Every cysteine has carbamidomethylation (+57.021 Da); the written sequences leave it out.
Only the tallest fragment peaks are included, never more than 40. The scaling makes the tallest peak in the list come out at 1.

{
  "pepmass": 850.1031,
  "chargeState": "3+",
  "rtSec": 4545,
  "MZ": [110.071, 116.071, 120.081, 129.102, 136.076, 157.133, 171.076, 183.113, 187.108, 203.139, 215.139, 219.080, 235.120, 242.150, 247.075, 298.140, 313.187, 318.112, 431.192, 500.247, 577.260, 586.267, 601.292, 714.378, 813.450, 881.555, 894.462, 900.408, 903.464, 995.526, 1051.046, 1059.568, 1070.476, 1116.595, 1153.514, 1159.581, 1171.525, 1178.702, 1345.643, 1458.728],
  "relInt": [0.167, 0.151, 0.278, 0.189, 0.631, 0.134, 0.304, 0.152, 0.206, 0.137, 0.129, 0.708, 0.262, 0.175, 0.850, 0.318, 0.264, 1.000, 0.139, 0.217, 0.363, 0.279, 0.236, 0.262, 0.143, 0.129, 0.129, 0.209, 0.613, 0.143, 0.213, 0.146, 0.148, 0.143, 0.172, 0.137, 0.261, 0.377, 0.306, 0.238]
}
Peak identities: 500.25 is y4, 601.29 is y5, 714.38 is y6, 813.45 is y7, 1159.58 is y10, 1345.64 is y12, 1458.73 is y13, 903.46 is y16^2, 995.53 is y18^2, 247.08 is b2, 318.11 is b3, 431.19 is b4, 129.10 is y1-H2O, 894.46 is y16-H2O^2, 1051.05 is y19-NH3^2, 219.08 is a2, 215.14 is int LT, 235.12 is int PH, 242.15 is int LQ, 313.19 is int ALQ, 110.07 is H immonium
Proposed peptide: DMALQALPHLLGESMQVLTHTDK
Match probability: 99%
Also possible: none in contention
Elemental formula: C110H182N30O35S2 | Theoretical neutral mass: 2547.2825 Da | Matched intensity: 59% | Precursor neutral mass: 2547.287 Da | Order taken from the database: D1-M2, A6-L7, P8-L10, G12-E13, S14-Q16, H20-K23

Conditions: Protein digestion was performed with trypsin. Fragmentation by HCD; spectra measured on Orbitrap Exploris 480.